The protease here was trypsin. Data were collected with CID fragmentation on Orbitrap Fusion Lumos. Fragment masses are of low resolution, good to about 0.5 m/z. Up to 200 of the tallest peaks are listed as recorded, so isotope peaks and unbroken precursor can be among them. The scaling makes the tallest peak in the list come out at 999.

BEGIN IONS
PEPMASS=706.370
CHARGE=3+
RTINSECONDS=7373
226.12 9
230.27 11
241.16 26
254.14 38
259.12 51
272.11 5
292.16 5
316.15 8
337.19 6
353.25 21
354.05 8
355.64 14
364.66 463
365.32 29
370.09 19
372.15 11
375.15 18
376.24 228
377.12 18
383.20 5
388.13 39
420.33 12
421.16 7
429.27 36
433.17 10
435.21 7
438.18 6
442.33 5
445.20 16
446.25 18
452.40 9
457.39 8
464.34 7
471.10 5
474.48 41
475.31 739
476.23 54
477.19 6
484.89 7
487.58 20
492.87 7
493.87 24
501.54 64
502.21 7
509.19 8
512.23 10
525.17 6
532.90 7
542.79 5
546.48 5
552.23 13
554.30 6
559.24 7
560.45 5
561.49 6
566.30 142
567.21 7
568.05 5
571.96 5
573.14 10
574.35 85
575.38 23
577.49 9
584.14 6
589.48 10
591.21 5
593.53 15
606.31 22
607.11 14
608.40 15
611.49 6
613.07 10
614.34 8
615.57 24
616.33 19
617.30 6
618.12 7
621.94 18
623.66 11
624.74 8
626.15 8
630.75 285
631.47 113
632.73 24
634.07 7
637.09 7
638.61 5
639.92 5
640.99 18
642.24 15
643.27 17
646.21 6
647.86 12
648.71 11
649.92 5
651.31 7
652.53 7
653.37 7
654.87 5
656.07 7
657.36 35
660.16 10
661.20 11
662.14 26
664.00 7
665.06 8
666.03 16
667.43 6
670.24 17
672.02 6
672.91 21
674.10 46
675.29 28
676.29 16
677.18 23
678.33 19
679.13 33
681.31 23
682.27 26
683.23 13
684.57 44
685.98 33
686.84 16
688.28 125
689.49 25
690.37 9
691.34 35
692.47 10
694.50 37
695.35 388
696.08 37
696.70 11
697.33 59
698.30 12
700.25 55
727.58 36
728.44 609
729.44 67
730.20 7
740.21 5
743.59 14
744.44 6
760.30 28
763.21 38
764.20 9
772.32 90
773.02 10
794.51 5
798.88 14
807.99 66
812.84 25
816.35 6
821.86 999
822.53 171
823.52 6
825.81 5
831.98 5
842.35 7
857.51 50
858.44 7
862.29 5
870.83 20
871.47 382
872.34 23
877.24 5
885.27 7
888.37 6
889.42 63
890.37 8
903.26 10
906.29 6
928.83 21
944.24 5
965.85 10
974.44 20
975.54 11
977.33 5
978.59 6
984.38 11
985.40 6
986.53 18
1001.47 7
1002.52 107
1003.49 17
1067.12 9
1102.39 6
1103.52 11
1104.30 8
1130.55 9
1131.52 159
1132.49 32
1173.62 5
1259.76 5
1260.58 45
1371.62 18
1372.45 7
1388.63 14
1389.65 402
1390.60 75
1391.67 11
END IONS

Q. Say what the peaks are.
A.
y5++: 364.66
y1: 376.24
y1 isotope: 377.12
y2: 475.31
y2 isotope: 476.23
y7++: 493.87
b8++: 566.30
b3 or y3: 574.35
b9++: 630.75
y4: 631.47
b10++: 695.35
y5: 728.44
y5 isotope: 729.44
b5: 760.30
b12++ or y12++: 772.32
b13-H2O++: 812.84
b13++: 821.86
y6: 857.51
y6 isotope: 858.44
b14++: 871.47
b6: 889.42
b6 isotope: 890.37
b7: 1002.52
b7 isotope: 1003.49
b8: 1131.52
b8 isotope: 1132.49
b9: 1260.58
b10: 1389.65
b10 isotope: 1390.60

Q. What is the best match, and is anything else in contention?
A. [TMT6plex]-SEQGEELEEEPGVVK[TMT6plex] (prob. 0.99)

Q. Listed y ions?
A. y1, y2, y4, y5, y6 and y7.

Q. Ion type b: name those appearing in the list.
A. b5, b6, b7, b8, b9, b10, b13 and b14.

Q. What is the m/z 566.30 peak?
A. The m/z 566.30 peak is b8++, meaning the first 8 residues (SEQGEELE), charge 2+.